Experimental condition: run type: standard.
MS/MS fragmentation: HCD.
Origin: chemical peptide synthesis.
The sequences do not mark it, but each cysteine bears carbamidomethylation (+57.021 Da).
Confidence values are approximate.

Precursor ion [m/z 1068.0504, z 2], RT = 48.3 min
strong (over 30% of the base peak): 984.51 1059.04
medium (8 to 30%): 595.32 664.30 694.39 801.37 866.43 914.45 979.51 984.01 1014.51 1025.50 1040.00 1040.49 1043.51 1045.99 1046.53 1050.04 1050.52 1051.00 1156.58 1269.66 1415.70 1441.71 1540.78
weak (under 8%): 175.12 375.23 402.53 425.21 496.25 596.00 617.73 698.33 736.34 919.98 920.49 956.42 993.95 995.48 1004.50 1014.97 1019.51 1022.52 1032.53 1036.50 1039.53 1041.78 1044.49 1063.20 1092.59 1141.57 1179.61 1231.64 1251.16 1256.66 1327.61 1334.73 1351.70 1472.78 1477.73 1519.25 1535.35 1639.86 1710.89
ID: APGAQAVVGDLLELHCESLR
ID confidence: very high
PTMs: only the fixed ones
Precursor error: +1.0 ppm
Matched intensity: 59%
Neutral mass: 2134.086 Da
Assignments:
- prec-H2O++, 1059.04
- y(18)++ M+1, 984.51
- y(18)++, 984.01
- b(8), 694.39
- y(12), 1441.71
- b(10), 866.43
- y(6), 801.37
- y(10), 1269.66
- y(13), 1540.78
- b(7), 595.32
- y(8), 1043.51
- y(7), 914.45
- y(5), 664.30
- y(9), 1156.58
- b(11), 979.51
- y(8)-H2O, 1025.50
- b(14), 1334.73
- y(19)++, 1032.53
- y(14), 1639.86
- b(12), 1092.59
- y(1), 175.12
- y(16)++, 919.98
- b(6), 496.25
- b(5), 425.21
- y(3), 375.23
- y(15), 1710.89